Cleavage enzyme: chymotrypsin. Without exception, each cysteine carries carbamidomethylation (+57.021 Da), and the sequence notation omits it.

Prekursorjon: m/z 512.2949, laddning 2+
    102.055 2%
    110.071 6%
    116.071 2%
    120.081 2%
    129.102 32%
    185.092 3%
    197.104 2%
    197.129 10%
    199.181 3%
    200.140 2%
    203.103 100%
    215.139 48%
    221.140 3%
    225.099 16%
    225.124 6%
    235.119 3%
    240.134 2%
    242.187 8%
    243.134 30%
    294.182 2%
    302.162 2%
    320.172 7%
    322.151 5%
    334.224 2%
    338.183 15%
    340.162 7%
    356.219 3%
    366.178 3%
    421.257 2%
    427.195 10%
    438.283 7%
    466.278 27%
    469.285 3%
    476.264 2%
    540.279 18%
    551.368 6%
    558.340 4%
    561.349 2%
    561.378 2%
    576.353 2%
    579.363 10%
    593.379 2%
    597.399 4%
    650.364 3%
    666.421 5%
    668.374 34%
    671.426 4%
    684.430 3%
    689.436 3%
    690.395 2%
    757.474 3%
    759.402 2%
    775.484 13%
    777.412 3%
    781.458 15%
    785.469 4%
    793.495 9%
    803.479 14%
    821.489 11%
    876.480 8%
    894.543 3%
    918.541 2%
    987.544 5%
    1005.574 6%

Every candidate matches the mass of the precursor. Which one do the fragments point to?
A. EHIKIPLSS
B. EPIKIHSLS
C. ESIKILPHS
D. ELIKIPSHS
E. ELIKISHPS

The answer is E.

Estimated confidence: 0.99
Fragment assignments: [(102.055, "a_1"), (110.071, "immonium H"), (185.092, "y_2-H2O"), (197.104, "int. SH-CO"), (203.103, "y_2"), (215.139, "a_2"), (225.099, "int. SH"), (225.124, "b_2-H2O"), (235.119, "int. HP"), (242.187, "int. IK"), (243.134, "b_2"), (320.172, "int. ISH-H2O"), (322.151, "y_3-H2O"), (338.183, "int. ISH"), (340.162, "y_3"), (356.219, "b_3"), (427.195, "y_4"), (466.278, "int. KISH"), (540.279, "y_5"), (597.399, "b_5"), (650.364, "y_6-H2O"), (666.421, "b_6-H2O"), (668.374, "y_6"), (684.430, "b_6"), (781.458, "y_7"), (793.495, "a_7"), (803.479, "b_7-H2O"), (821.489, "b_7"), (894.543, "y_8"), (918.541, "b_8")]